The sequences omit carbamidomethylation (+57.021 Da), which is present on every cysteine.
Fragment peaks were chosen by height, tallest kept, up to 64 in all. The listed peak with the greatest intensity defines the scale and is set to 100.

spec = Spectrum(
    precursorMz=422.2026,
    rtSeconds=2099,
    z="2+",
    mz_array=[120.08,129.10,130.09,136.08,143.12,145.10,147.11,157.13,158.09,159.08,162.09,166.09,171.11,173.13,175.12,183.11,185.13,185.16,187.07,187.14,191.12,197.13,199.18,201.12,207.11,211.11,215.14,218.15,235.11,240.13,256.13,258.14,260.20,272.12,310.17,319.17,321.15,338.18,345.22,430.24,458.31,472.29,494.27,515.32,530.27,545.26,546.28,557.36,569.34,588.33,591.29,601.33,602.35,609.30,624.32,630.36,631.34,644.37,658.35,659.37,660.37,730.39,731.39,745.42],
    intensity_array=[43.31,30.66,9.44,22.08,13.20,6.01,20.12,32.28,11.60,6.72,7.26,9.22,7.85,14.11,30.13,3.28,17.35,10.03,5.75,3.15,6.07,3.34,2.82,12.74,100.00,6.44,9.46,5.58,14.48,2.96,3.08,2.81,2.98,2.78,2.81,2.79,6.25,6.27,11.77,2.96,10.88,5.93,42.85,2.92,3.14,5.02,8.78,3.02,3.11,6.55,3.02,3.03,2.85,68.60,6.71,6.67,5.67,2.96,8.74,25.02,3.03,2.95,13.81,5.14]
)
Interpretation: SFDGVYR [good]
Elemental formula: C38H54N10O12
Calculated mass: 842.3923 Da
Error: -1.9 ppm
Matched intensity: 46%
Bonds covered: 4 of 6
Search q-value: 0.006
Order not shown by the fragments: S1-F2, G4-V5
Labelled peaks: 120.08 imm(F) | 136.08 imm(Y) | 158.09 y1-NH3 | 175.12 y1 | 207.11 a2 | 235.11 b2 | 272.12 int DGV | 321.15 y2-NH3 | 338.18 y2 | 494.27 y4 | 591.29 y5-H2O | 609.30 y5

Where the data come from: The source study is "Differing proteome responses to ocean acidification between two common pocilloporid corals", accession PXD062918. The biological material was derived from Stylophora pistillata. Sample conditions: material: whole body tissue; treatment: seawater pCO2 ~480 ppm (control); time: 62 days; medium: seawater at 28 C; method: Q Exactive HF, label-free. Peptides were generated by digestion with trypsin. How were the ions fragmented? By HCD.